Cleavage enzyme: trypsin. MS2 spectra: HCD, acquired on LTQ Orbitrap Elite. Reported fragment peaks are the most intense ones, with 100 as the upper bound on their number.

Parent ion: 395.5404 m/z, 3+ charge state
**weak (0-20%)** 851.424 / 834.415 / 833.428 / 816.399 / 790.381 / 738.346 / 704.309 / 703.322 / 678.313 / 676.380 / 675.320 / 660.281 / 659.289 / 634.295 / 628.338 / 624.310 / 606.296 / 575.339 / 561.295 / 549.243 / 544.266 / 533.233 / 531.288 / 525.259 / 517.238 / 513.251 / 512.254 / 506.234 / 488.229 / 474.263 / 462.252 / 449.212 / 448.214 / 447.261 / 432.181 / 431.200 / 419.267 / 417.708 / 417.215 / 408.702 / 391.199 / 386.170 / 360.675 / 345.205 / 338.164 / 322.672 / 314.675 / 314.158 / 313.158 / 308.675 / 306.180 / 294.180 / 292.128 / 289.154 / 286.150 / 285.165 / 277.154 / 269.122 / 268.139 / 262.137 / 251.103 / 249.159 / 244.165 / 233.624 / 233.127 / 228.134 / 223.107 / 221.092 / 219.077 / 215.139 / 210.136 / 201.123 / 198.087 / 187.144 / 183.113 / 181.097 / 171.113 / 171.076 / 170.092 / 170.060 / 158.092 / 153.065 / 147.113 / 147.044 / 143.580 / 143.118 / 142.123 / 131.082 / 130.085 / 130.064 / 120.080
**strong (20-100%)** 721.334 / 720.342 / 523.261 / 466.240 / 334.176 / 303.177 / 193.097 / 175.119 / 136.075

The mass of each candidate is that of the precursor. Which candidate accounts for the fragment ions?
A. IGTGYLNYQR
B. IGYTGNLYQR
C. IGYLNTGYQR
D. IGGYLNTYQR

Answer: C
Match counts for b and y ions: 5 for A, 8 for B, 13 for C and 7 for D.

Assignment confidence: secure
Matched peaks: {"136.075": "imm(Y)", "143.118": "a2", "143.580": "y2-NH3^2+", "158.092": "y1-NH3", "171.113": "b2", "175.119": "y1", "193.097": "internal GY-CO", "221.092": "internal GY", "228.134": "internal LN", "233.624": "y3^2+", "249.159": "internal YL-CO", "262.137": "y4^2+", "277.154": "internal YL", "285.165": "y2-H2O", "286.150": "y2-NH3", "292.128": "internal YQ", "303.177": "y2", "306.180": "a3", "334.176": "b3", "360.675": "y6-H2O^2+", "391.199": "internal YLN", "417.215": "y7-H2O^2+", "417.708": "y7-NH3^2+", "419.267": "a4", "447.261": "b4", "449.212": "y3-NH3", "466.240": "y3", "506.234": "y4-NH3", "523.261": "y4", "544.266": "b5-NH3", "561.295": "b5", "606.296": "y5-H2O", "624.310": "y5", "720.342": "y6-H2O", "721.334": "y6-NH3", "738.346": "y6", "833.428": "y7-H2O", "834.415": "y7-NH3", "851.424": "y7"}